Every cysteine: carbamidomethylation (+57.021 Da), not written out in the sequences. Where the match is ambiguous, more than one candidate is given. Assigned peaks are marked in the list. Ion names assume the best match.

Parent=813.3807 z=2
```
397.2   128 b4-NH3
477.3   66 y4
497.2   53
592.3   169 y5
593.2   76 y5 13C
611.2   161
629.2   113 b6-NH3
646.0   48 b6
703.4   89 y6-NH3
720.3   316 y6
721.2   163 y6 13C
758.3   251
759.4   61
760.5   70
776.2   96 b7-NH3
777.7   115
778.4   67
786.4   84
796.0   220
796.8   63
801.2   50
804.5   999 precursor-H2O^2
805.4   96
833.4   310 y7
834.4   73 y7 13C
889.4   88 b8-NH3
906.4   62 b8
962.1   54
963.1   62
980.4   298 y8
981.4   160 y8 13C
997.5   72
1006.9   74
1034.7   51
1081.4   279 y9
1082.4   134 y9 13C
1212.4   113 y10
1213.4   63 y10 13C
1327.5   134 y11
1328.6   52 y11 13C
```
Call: QGLDMTFIQDNESK
Match probability: 99%
Competing matches: none close
Modified residues: none
Chemical formula: C68H108N18O26S
Calculated mass: 1624.7403 Da
Mass error: +4.0 ppm
Bond coverage: 8 of 13
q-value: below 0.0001
Protein match: dTDP-4-dehydrorhamnose 3,5-epimerase (B2M23_07225, A0AAC9QTB6)
Protein positions: 41-54
Protein's organism: Eubacterium limosum
Observed mass: 1624.747 Da
Stretches of unproven order: Q1-L3, N11-K14

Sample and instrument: The biological source of the sample is Eubacterium limosum. Experimental condition: strain: ATCC 8486; genome: CP019962.1; material: cells; treatment: gamma-butyrobetaine as growth substrate; dose: 50 mM; medium: defined anaerobic low salt medium. Enzymatic digestion was performed using trypsin. The measurements were made on Orbitrap Fusion. Fragment m/z values are accurate only to about 0.5.